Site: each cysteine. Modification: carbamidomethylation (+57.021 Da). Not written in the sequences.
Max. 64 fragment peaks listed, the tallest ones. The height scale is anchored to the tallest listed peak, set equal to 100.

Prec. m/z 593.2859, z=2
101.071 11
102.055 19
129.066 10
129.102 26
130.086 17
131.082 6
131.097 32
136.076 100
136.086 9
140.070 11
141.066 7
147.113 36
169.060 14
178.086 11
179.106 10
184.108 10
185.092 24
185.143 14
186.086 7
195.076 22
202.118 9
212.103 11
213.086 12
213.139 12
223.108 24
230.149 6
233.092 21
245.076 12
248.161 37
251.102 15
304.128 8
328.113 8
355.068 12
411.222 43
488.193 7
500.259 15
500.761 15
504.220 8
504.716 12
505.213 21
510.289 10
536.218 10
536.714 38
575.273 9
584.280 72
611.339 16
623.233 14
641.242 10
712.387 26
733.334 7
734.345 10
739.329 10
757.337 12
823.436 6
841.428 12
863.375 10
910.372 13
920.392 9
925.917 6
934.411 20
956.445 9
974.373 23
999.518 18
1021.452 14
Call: QTDETTVYTK (prob. 99%)
Modifications: none; Formula: C50H80N12O21; Calculated mass: 1184.5561 Da; Precursor error: +1.0 ppm; Matched intensity: 48%; Protein match: Hydroperoxide lyase (hpl, Q8L6G1); Protein positions: 478-487; Neutral mass: 1184.557 Da; Residues the ladder does not order: Q1-T2
Fragment ions:
  136.076 immonium Y
  584.280 p-H2O++
  411.222 y(3)+
  248.161 y(2)+
  147.113 y(1)+
  712.387 y(6)+
  129.102 y(1)-H2O+
  102.055 immonium E
  130.086 y(1)-NH3+
  611.339 y(5)+
  1021.452 b(9)-H2O+
  213.086 b(2)-NH3+
  245.076 int DE
  757.337 b(7)-H2O+
  841.428 y(7)+
  212.103 b(2)-H2O+
  101.071 a(1)+
  510.289 y(4)+
  202.118 a(2)+
  920.392 b(8)-H2O+
  956.445 y(8)+
  328.113 b(3)-NH3+
  230.149 y(2)-H2O+

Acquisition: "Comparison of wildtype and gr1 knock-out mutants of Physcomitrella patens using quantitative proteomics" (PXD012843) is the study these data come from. Sampled organism(s): Physcomitrium patens. 15N metabolic labelling of protonema, mill homogenisation, SDS extraction, FASP tryptic digestion; nanoLC C18 50 cm gradient on Q Exactive Plus, positive mode, top-12 HCD data-dependent acquisition. The sample: material: protonema; treatment: high light; time: 1 h; mixed genotypes: wild type background (plastid roGFP2 sensor line) and gr1 knockout. Digestion of the proteins employed trypsin. Fragmented using HCD.